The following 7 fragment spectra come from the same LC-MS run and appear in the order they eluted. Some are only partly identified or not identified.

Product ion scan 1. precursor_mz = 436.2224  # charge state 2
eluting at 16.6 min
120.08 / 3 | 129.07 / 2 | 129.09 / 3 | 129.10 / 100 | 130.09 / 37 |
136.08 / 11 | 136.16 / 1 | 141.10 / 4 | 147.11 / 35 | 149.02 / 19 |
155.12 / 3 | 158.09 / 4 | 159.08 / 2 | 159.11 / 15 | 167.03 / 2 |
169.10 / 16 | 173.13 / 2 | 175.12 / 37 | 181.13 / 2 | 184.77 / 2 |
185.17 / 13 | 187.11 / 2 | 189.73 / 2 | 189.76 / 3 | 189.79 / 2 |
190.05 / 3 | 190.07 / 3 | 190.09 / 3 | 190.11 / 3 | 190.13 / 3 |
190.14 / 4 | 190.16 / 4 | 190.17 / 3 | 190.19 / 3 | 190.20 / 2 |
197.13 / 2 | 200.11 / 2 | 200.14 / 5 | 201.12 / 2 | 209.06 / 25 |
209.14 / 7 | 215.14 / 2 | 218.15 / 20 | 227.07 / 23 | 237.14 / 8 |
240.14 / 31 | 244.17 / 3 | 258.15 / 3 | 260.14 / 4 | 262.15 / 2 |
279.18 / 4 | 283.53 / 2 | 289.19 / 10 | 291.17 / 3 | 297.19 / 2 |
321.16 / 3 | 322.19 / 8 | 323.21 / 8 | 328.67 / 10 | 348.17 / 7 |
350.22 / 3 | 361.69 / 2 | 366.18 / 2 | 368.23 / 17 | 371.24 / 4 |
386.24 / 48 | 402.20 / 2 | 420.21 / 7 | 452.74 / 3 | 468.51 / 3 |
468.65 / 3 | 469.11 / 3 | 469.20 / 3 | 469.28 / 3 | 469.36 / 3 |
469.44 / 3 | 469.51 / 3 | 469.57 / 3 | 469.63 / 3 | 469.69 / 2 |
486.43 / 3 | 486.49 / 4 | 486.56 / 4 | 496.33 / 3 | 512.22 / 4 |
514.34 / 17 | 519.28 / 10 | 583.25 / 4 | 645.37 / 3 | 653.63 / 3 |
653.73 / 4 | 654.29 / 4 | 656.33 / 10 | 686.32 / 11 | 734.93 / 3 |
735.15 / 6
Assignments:
- y1+, 147.11
- y2+, 218.15
- y3+, 289.19
- y4+, 386.24
- y5+, 514.34
- y6+, 645.37
- b2+, 227.07
- b5+, 583.25
- b6+, 654.29
- y1-H2O+, 129.10
- y1-NH3+, 130.09
- y2-H2O+, 200.14
- y2-NH3+, 201.12
- y4-H2O+, 368.23
- b2-H2O+, 209.06
- int PAA, 240.14
- int KPA, 297.19
Peptide: EN[-17.0265]MKPAAK, probability 75%; or something unlisted, probability 25%

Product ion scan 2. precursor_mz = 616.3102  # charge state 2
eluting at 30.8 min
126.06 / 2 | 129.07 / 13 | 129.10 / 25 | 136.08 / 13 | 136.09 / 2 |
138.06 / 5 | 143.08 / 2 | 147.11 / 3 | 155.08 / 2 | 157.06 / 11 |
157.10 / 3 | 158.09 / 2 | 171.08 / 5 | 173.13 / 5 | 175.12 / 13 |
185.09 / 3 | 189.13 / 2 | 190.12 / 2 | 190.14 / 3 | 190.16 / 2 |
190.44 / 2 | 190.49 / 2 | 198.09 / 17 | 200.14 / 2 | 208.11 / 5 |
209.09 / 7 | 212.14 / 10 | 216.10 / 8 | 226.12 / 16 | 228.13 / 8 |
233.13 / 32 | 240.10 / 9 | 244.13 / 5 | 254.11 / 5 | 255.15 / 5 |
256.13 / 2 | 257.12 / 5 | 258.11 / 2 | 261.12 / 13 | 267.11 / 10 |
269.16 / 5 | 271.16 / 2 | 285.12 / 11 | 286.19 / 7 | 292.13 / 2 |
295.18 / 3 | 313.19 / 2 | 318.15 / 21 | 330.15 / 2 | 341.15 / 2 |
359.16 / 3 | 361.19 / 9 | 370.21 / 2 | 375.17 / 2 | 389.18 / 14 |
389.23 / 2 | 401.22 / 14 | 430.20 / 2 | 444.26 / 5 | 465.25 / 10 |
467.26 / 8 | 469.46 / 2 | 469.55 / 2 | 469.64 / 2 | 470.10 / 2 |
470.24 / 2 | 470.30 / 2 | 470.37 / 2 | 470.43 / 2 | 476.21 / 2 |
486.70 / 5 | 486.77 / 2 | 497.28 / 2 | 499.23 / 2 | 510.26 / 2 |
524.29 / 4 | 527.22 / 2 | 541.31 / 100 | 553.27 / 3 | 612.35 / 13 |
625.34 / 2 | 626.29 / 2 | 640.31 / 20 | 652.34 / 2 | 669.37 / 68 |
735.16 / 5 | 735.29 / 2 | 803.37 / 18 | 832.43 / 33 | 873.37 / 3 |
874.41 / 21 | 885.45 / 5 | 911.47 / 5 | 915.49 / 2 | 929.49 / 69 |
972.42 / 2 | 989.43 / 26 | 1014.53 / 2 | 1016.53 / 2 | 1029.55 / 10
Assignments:
- y1+, 189.13
- y2+, 286.19
- y4+, 444.26
- y5+, 541.31
- y6+, 612.35
- y7+, 669.37
- y8+, 832.43
- y9+, 929.49
- y9++, 465.25
- y10+, 1016.53
- b2+, 129.07
- b3+, 216.10
- y2-NH3+, 269.16
- y3-NH3+, 370.21
- y5-NH3+, 524.29
- y7-NH3+, 652.34
- y9-H2O+, 911.47
- b3-H2O+, 198.09
- b4-H2O+, 285.12
- int PG, 155.08
- int SP-CO, 157.10
- int SP, 185.09
- int GAP, 226.12
- int PY-CO, 233.13
- int PGT, 256.13
- int PY, 261.12
- int YGA, 292.13
- int PYG, 318.15
- int PYGA, 389.18
- Imm-Y, 136.08
Peptide: GASSPYGAPGTPR[+14.0157], probability 80%; or something unlisted, probability 20%

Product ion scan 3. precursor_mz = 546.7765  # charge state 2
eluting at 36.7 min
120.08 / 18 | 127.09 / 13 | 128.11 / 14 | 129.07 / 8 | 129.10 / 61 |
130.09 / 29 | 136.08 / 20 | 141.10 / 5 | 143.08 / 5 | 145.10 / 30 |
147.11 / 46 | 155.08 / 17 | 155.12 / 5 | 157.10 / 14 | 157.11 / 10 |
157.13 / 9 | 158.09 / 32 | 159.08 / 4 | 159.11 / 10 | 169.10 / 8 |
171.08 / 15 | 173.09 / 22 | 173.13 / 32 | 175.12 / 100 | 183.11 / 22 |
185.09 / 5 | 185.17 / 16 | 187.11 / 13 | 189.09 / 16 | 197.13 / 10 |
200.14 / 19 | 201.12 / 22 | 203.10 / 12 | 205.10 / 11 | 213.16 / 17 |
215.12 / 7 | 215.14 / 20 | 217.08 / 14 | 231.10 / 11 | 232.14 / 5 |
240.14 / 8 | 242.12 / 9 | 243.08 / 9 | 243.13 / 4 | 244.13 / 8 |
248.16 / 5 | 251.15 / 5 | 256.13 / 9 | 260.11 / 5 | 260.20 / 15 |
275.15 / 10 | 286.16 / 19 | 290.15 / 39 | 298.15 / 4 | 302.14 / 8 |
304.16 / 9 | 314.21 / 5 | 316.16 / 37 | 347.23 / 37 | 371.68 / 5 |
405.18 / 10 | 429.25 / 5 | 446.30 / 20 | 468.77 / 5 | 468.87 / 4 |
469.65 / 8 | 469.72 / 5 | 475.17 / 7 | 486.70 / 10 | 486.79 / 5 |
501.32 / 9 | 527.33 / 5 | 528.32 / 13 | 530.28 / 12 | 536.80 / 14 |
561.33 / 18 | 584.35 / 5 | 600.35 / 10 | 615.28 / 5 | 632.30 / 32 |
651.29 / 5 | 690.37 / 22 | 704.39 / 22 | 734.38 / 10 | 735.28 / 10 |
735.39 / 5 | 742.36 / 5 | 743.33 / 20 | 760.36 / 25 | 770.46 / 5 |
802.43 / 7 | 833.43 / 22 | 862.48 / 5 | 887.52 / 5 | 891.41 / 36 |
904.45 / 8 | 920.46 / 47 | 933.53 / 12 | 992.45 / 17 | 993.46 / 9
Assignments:
- y1+, 147.11
- y2+, 260.20
- y3+, 347.23
- y4+, 446.30
- y5+, 561.33
- y6+, 690.37
- y7+, 833.43
- y8+, 920.46
- b2+, 173.09
- y1-H2O+, 129.10
- y1-NH3+, 130.09
- b2-H2O+, 155.08
- b3-H2O+, 242.12
- a2+, 145.10
- int DVS, 302.14
- int SE[+14.0157]ED, 475.17
Peptide: ATSE[+14.0157]EDVSIK, probability 65%; or ATSEE[+14.0157]DVSIK, probability 25%

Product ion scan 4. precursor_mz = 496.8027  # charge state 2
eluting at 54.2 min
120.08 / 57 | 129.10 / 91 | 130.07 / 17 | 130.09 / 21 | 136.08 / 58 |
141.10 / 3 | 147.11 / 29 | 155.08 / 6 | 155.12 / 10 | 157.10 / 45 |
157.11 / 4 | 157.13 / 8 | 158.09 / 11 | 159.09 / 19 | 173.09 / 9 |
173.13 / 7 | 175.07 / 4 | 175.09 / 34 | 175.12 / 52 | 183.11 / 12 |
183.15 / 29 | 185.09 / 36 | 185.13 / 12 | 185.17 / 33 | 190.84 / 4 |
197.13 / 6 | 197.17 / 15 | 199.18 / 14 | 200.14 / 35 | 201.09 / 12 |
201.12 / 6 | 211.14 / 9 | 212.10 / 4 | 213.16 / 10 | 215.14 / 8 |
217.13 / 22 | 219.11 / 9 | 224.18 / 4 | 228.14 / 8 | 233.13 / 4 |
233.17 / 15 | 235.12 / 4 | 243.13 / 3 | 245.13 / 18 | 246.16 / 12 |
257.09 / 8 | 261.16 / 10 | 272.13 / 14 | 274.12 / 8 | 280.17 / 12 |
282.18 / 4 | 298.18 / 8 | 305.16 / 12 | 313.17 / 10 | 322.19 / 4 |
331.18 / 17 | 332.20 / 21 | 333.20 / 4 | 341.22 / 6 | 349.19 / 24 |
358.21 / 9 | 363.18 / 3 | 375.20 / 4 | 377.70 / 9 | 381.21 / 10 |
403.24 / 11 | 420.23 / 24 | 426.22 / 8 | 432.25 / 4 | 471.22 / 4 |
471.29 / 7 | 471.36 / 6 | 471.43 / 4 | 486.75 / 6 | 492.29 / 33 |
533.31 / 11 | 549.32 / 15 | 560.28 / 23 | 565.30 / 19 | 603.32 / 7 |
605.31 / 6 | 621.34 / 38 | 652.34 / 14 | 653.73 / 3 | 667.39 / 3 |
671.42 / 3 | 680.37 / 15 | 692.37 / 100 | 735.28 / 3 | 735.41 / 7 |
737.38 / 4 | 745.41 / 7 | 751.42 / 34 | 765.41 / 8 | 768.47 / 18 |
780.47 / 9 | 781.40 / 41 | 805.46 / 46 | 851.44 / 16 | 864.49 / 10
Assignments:
- y1+, 147.11
- y2+, 349.19
- y3+, 420.23
- y4+, 533.31
- y6+, 751.42
- y1-H2O+, 129.10
- y1-NH3+, 130.09
- y2-H2O+, 331.18
- b2-H2O+, 224.18
- Imm-F, 120.08
- Imm-W, 159.09
Peptide: KIAFIAW[+15.9949]K, probability 75%; or something unlisted, probability 25%

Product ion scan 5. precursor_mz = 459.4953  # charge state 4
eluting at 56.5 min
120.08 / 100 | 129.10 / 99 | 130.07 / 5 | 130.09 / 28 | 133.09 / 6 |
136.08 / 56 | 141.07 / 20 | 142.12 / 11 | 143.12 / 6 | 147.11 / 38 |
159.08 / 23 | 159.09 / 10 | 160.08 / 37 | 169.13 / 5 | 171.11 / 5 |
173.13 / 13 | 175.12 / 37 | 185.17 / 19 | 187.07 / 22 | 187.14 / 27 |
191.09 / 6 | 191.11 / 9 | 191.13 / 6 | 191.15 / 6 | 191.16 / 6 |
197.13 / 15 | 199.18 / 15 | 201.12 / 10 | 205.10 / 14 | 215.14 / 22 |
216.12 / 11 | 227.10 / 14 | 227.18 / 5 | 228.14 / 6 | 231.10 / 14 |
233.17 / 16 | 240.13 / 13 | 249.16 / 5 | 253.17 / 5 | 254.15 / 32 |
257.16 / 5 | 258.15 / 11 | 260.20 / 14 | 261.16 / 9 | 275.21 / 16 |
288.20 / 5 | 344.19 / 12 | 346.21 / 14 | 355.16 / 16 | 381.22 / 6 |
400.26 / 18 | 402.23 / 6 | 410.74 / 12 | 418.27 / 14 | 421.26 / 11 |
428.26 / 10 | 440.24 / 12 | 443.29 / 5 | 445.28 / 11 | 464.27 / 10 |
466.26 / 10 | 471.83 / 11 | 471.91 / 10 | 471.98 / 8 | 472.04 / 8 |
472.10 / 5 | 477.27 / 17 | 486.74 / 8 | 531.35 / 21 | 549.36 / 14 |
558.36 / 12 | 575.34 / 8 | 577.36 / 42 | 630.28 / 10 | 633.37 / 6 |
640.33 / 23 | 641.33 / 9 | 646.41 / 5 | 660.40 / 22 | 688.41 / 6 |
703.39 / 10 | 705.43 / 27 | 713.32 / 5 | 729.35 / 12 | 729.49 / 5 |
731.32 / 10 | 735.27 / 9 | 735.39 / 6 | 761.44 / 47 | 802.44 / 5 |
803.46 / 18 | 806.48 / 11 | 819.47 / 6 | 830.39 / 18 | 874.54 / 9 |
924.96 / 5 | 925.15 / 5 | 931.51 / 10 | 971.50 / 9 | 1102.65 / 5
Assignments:
- y1+, 147.11
- y2+, 275.21
- y3+, 418.27
- y4+, 531.35
- y5+, 660.40
- y6+, 761.44
- y6++, 381.22
- y1-H2O+, 129.10
- y1-NH3+, 130.09
- y3-H2O+, 400.26
- y3-NH3++, 201.12
- a2+, 205.10
Peptide: MTGEEGKEVITEIE[+14.0157]KK, probability 90%

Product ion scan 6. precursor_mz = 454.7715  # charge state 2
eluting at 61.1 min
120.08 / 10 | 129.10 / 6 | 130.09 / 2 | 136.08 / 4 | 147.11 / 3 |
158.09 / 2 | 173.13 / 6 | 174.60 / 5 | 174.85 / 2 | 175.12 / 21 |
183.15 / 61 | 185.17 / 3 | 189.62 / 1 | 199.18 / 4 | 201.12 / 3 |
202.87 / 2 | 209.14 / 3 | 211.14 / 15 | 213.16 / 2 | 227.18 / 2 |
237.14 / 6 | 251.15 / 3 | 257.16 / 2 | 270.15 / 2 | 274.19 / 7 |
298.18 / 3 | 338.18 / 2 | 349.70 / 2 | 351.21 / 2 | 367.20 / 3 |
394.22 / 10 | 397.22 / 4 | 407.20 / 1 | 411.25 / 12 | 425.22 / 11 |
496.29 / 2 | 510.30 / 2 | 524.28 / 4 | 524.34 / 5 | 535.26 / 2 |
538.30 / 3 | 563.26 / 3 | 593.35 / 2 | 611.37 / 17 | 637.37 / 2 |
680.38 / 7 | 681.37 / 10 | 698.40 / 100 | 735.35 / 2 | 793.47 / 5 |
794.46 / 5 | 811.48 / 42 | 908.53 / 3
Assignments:
- y1+, 175.12
- y2+, 274.19
- y3+, 411.25
- y4+, 524.34
- y5+, 611.37
- y6+, 698.40
- y6++, 349.70
- y7+, 811.48
- b2+, 211.14
- b3+, 298.18
- y1-NH3+, 158.09
- y2-NH3+, 257.16
- y3-NH3+, 394.22
- y5-H2O+, 593.35
- y6-H2O+, 680.38
- y6-NH3+, 681.37
- y7-H2O+, 793.47
- y7-NH3+, 794.46
- b4-H2O+, 367.20
- a2+, 183.15
- parent+, 908.53
- int LS-CO, 173.13
- int LS, 201.12
- int HV-CO, 209.14
- int HV, 237.14
- int IH, 251.15
- int SIH, 338.18
- int SSIH, 425.22
Peptide: PLSSIHVR, probability 99%

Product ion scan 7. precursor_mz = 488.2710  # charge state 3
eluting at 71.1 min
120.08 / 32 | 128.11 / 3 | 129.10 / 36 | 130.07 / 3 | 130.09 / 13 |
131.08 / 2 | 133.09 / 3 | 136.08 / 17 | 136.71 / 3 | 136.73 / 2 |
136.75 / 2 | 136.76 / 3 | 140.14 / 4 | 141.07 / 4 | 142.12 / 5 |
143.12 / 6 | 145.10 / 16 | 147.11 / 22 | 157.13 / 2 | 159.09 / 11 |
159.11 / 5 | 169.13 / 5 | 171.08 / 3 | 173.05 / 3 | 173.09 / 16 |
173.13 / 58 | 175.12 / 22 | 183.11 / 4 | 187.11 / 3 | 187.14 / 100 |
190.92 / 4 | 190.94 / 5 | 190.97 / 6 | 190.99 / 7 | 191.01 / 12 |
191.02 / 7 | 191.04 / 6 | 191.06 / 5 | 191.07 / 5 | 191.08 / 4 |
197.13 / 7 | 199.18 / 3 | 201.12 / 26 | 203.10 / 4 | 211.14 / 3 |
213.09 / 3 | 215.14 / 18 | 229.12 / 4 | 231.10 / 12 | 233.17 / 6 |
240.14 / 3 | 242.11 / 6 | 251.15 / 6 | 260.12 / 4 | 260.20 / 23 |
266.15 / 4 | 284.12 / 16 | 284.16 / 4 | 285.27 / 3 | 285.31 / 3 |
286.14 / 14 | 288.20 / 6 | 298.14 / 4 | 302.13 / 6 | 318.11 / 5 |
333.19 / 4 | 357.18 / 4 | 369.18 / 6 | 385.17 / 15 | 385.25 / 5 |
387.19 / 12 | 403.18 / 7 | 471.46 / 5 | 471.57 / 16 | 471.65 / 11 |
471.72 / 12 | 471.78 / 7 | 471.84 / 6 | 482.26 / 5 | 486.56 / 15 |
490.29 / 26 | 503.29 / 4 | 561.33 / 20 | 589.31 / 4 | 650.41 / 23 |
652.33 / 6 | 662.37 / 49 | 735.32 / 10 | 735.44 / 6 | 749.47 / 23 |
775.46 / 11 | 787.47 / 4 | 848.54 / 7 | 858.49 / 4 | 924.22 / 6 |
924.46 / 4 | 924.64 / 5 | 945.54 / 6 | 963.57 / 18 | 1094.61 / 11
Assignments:
- y1+, 147.11
- y2+, 260.20
- y4+, 490.29
- y5+, 561.33
- y6+, 662.37
- y7+, 775.46
- b2+, 215.14
- b4+, 387.19
- y1-H2O+, 129.10
- y1-NH3+, 130.09
- y3-H2O+, 385.25
- y8-H2O+, 858.49
- y9-H2O+, 945.54
- b2-H2O+, 197.13
- b4-H2O+, 369.18
- a2+, 187.14
- int TAS-H2O, 242.11
- int TAS, 260.12
- int ASE[+14.0157]-H2O, 284.12
- int IGD, 286.14
- int ASE[+14.0157], 302.13
- int TASE[+14.0157], 403.18
Peptide: TIGDLSTLTASE[+14.0157]IK, probability 90%

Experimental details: Sample from Homo sapiens. Sample conditions: strain: HEK293T; material: cells; genotype: SFB tag knock-in at endogenous RIF1 N-terminus; treatment: bait: SFB-RIF1; extract: chromatin fraction, tandem affinity purification. Proteolysis: trypsin. Note that the data were acquired on Q Exactive HF with HCD fragmentation.